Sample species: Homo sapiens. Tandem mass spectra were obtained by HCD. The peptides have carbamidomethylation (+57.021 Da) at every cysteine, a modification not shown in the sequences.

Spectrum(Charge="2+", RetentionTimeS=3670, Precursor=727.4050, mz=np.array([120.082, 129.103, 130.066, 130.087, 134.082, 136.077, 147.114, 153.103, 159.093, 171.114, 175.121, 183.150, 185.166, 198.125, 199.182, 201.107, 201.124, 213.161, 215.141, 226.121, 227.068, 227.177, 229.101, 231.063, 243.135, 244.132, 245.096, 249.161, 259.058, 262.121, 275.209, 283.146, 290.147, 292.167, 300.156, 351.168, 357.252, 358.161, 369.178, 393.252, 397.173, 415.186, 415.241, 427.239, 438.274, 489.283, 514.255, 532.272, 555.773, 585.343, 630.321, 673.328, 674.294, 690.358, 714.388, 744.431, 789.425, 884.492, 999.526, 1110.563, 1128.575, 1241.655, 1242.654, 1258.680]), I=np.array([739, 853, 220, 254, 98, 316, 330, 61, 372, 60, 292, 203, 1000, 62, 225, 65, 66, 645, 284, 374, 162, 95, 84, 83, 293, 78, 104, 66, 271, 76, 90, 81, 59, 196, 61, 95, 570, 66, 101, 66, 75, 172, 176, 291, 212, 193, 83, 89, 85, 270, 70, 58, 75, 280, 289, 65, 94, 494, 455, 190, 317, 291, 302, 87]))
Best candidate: VLLEDGIEFYKK, probability 0.99
Mods: none; Molecular formula: C69H108N14O20; Calculated mass: 1452.7864 Da; Mass error: +6.2 ppm; Bonds covered: 9 of 11; Protein match: Pleckstrin (PLEK, P08567); Stretches of unproven order: V1-L2, G6-I7
What each peak is: 147.114 [y1 +K] | 275.209 [y2 +K] | 438.274 [y3 +Y] | 585.343 [y4 +F] | 714.388 [y5 +E] | 884.492 [y7 +GI] | 999.526 [y8 +D] | 1128.575 [y9 +E] | 1241.655 [y10 +L] | 213.161 [b2 +VL] | 129.103 [y1-18] | 130.087 [y1-17] | 1110.563 [y9-18] | 185.166 [a2] | 171.114 [int. GI] | 199.182 [int. LL-28] | 215.141 [int. LE-28] | 227.177 [int. LL] | 243.135 [int. LE] | 292.167 [int. YK] | 300.156 [int. GIE] | 358.161 [int. LED] | 415.186 [int. LEDG] | 120.082 [imm(F)] | 136.077 [imm(Y)] | 1242.654 [y10 isotope]